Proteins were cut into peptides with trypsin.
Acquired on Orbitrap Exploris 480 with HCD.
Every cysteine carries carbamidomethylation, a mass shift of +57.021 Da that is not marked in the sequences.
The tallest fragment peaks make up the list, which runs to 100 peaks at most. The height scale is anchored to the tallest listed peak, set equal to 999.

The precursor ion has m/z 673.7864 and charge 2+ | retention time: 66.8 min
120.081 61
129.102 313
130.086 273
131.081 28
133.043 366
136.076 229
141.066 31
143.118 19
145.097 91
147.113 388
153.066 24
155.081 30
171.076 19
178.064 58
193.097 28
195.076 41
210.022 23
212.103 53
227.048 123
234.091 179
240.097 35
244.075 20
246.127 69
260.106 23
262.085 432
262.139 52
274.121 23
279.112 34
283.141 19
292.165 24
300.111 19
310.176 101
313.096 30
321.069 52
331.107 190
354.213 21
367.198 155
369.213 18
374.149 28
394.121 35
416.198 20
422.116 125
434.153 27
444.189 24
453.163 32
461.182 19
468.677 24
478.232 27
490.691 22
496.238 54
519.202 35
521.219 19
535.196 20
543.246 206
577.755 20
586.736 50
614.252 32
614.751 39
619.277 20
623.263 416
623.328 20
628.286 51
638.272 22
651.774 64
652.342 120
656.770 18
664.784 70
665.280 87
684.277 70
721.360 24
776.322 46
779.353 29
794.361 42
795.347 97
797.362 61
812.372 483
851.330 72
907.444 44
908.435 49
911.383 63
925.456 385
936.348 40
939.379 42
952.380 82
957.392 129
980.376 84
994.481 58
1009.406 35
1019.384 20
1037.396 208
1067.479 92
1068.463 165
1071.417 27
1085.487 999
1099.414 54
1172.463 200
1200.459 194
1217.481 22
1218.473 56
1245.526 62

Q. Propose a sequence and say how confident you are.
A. TCCICREGYK, probability 99%

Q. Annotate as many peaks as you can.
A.
129.102 y1-H2O+
130.086 y1-NH3+
133.043 imm. C(cam)
136.076 imm. Y
147.113 y1+
234.091 a2+
244.075 b2-H2O+
246.127 internal CI-CO
262.085 b2+
274.121 internal CI
292.165 y2-H2O+
310.176 y2+
321.069 internal CC
367.198 y3+
394.121 a3+
422.116 b3+
434.153 internal CCI
478.232 y4-H2O+
490.691 b7++
496.238 y4+
519.202 b8++
535.196 b4+
543.246 y8++
614.252 y9-H2O++
614.751 y9-NH3++
623.263 y9++
652.342 y5+
664.784 p-H2O++
665.280 p-H2O++ M+1
794.361 y6-H2O+
795.347 y6-NH3+
812.372 y6+
851.330 b6+
907.444 y7-H2O+
908.435 y7-NH3+
925.456 y7+
952.380 a7+
980.376 b7+
1009.406 a8+
1019.384 b8-H2O+
1037.396 b8+
1067.479 y8-H2O+
1068.463 y8-NH3+
1085.487 y8+
1172.463 a9+
1200.459 b9+
1245.526 y9+